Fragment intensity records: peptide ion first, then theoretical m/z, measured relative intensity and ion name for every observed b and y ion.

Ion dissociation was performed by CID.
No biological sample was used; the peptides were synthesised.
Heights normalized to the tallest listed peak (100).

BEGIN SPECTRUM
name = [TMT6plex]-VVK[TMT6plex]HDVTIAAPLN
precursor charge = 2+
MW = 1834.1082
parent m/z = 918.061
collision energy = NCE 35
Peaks
746.97,100 = b10 2+
711.45,48 = b9 2+
675.93,21 = b8 2+
852.03,15 = b12 2+
1492.93,13 = b10
619.39,9 = b7 2+
795.49,7 = b11 2+
343.20,5 = y3
1037.65,5 = b5
568.86,4 = b6 2+
1421.89,4 = b9
1136.72,3 = b6
1350.85,3 = b8
414.23,2 = y4
785.56,2 = b3
1237.77,2 = b7
798.47,1 = y8
END SPECTRUM

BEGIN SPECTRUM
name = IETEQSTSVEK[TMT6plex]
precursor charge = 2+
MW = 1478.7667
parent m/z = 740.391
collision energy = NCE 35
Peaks
505.32,100 = y2
601.28,79 = b5
691.42,56 = y4
688.31,53 = b6
376.28,51 = y1
604.39,40 = y3
879.50,33 = y6
792.47,29 = y5
619.33,26 = y9 2+
975.46,18 = b9
1104.51,16 = b10
1007.56,12 = y7
473.22,11 = b4
504.28,11 = y7 2+
789.36,11 = b7
876.39,9 = b8
683.85,8 = y10 2+
568.80,5 = y8 2+
1136.60,4 = y8
440.25,3 = y6 2+
1237.65,3 = y9
243.13,2 = b2
344.18,2 = b3
396.74,1 = y5 2+
END SPECTRUM

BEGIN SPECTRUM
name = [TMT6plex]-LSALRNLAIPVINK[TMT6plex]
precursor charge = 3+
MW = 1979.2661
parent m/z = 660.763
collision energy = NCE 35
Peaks
799.52,100 = y5
912.61,69 = y6
591.38,55 = b9 2+
534.84,43 = b8 2+
603.40,43 = y3
490.32,34 = y2
1181.76,32 = b9
819.52,27 = y13 2+
400.27,19 = y5 2+
689.44,17 = b11 2+
1068.67,15 = b8
376.28,12 = y1
702.47,11 = y4
639.91,9 = b10 2+
385.76,8 = b5 2+
745.98,8 = b12 2+
442.78,7 = b6 2+
499.32,7 = b7 2+
614.41,5 = b4
803.01,5 = b13 2+
343.25,4 = b1
501.32,4 = b3
776.00,4 = y12 2+
983.65,3 = y7
430.29,2 = b2
456.81,2 = y6 2+
605.89,2 = y9 2+
997.64,2 = b7
1096.73,2 = y8
1210.77,2 = y9
1377.88,2 = b11
683.94,1 = y10 2+
1490.96,1 = b12
END SPECTRUM